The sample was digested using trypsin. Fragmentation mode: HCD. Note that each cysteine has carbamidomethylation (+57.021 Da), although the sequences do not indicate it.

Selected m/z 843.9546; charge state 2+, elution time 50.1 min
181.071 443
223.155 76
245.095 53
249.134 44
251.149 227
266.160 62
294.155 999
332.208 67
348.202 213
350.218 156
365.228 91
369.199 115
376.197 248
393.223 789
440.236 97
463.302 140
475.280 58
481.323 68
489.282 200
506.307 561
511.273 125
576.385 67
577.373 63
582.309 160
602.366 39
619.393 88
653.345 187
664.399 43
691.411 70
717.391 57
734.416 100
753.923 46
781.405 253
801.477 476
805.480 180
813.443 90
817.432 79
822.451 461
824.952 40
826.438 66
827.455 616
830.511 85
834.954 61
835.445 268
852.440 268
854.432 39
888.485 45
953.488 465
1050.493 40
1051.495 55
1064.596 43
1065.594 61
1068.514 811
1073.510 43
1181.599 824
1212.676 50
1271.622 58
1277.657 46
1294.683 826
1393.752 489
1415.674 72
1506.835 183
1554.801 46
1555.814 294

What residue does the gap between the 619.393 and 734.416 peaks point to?
It works out to 115.023, which fits aspartate (D) (residue mass 115.027).

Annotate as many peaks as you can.
181.071: b1; 266.160: a2; 294.155: b2; 365.228: a3; 369.199: y3; 393.223: b3; 440.236: y4; 506.307: b4; 511.273: y5; 582.309: y6; 619.393: b5; 653.345: y7; 734.416: b6; 753.923: y15++; 781.405: y8; 834.954: precursor-H2O++; 835.445: precursor-NH3++; 852.440: y9; 888.485: b8-H2O; 953.488: y10; 1051.495: y11-NH3; 1068.514: y11; 1181.599: y12; 1277.657: y13-NH3; 1294.683: y13; 1393.752: y14; 1506.835: y15

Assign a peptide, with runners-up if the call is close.
(+43.01)-HLVLLDTAQAAAAGHR (confidence 0.99)